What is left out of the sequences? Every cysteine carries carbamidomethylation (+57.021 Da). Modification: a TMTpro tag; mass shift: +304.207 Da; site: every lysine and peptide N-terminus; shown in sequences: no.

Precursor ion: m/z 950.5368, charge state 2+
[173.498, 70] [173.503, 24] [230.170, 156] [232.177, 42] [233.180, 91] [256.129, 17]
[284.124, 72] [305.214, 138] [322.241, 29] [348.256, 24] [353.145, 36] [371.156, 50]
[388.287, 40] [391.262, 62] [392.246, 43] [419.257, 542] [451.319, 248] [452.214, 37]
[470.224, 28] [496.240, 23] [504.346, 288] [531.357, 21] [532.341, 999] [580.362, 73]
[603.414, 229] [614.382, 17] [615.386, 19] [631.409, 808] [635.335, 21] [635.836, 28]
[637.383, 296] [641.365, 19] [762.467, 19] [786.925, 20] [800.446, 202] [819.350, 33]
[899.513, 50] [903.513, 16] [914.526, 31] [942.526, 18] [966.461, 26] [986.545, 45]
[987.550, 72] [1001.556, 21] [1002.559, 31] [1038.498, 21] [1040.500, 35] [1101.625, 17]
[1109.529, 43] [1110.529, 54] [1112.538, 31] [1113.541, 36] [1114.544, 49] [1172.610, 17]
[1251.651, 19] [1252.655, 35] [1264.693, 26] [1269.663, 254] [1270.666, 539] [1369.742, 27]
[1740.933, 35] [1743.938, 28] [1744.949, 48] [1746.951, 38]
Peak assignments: {"451.319": "y1 +K", "580.362": "y2 +E", "637.383": "y3 +G", "800.446": "y4 +Y", "899.513": "y5 +V", "986.545": "y6 +S", "1172.610": "y8 +GE", "1269.663": "y9 +P", "635.335": "y9 2+", "419.257": "b1 +N", "532.341": "b2 +L", "631.409": "b3 +V", "914.526": "b6 +PGE", "1001.556": "b7 +S", "1251.651": "y9-H2O", "614.382": "b3-NH3", "391.262": "a1", "504.346": "a2", "603.414": "a3", "284.124": "internal-PGE", "371.156": "internal-PGES", "470.224": "internal-PGESV", "305.214": "intact tag", "635.836": "y9 2+ isotope"}
Putative peptide: NLVPGESVYGEK
Assignment confidence: firm, 99%
Modified residues: only the fixed ones | Molecular formula: C73[13C]14H140N16[15N]4O26 | Precursor error: -0.4 ppm | Matched intensity: 70% | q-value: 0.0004 | Protein's organism: Rattus norvegicus | Precursor neutral mass: 1899.059 Da | Order not shown by the fragments: G5-E6

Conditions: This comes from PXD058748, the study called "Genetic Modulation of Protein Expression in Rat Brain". The sample was obtained from Rattus norvegicus. Proteolysis was carried out with trypsin. Mass spectrometer Orbitrap Fusion, fragmentation HCD.